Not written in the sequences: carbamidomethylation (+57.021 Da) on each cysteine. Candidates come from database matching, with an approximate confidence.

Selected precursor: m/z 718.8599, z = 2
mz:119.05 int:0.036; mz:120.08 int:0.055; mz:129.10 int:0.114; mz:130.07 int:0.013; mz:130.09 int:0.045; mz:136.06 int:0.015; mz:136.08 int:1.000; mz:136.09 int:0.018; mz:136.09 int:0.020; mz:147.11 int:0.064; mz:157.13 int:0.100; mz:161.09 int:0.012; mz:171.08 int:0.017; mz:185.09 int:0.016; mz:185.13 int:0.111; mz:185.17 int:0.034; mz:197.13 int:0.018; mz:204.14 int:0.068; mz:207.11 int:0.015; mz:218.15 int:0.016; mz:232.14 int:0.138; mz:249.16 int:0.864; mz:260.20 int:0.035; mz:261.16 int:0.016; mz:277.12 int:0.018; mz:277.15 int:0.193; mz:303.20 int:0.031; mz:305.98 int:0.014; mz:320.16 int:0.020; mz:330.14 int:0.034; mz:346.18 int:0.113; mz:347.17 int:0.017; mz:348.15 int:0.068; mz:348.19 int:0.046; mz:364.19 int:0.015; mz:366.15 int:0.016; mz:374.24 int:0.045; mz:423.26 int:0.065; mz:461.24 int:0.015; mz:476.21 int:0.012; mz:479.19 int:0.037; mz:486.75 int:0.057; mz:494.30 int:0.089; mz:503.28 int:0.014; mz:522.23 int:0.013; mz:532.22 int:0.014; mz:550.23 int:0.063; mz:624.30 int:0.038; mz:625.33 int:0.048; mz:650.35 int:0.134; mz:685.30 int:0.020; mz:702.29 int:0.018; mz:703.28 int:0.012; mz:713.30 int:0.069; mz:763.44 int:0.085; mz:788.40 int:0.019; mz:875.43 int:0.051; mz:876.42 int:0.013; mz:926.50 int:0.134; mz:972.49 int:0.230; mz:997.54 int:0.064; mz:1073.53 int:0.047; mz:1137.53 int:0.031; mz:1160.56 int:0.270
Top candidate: YISTPSYMAYLK
How sure: 50%
Other possibilities: YLSTPSYMAYLK (50%)
What each peak is under the best match:
y1-18 129.10
y1-17 130.09
immonium Y 136.08
y1 147.11
internal PS 185.09
a2 249.16
y2 260.20
b2 277.15
b3-18 346.18
internal AYL 348.19
b3 364.19
internal YMA 366.15
y3 423.26
internal PSYM 479.19
y8^2 486.75
y4 494.30
internal PSYMA 550.23
y5 625.33
internal PSYMAY 713.30
y6 788.40
y7 875.43
y8 972.49
y9 1073.53
y10 1160.56

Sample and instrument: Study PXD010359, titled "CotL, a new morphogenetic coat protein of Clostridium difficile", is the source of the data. The sample analysed here came from Clostridioides difficile 630. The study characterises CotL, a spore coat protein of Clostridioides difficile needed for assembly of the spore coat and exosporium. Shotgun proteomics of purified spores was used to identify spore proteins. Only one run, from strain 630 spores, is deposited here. Recorded for this sample: strain: 630; material: spores; extract: total spore proteins, urea 8 M. Protease: trypsin. Spectra were recorded on Q Exactive HF using HCD fragmentation.